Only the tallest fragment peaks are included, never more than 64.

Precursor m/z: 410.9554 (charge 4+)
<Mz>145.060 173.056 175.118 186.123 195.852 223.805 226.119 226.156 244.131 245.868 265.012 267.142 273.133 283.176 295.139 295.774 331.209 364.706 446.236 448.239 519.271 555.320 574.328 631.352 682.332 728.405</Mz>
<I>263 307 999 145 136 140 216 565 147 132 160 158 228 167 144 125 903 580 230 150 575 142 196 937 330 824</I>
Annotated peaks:
* 145.060 = a2
* 173.056 = b2
* 175.118 = y1
* 186.123 = int. KG
* 226.119 = int. AGP
* 226.156 = int. PK
* 244.131 = int. KD
* 283.176 = int. GPK
* 331.209 = y3
* 364.706 = y7++
* 446.236 = y4
* 574.328 = y5
* 631.352 = y6
* 728.405 = y7
Top hit: GDAGPKGADGSPGKDGVR (0.90)
Modifications: none | Elemental formula: C66H109N23O26 | Backbone bonds with an ion: 7 of 17 | Protein match: Collagen alpha-1(I) chain (COL1A1, P02452) | Residues: 746-763 | Taxon: Homo sapiens

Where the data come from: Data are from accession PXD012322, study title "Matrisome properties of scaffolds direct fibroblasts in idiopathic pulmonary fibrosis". Organism: Homo sapiens. Experimental condition: clinical group: healthy. Protease for the digest: trypsin. The mass spectrometer used was Q Exactive, with HCD as the fragmentation method.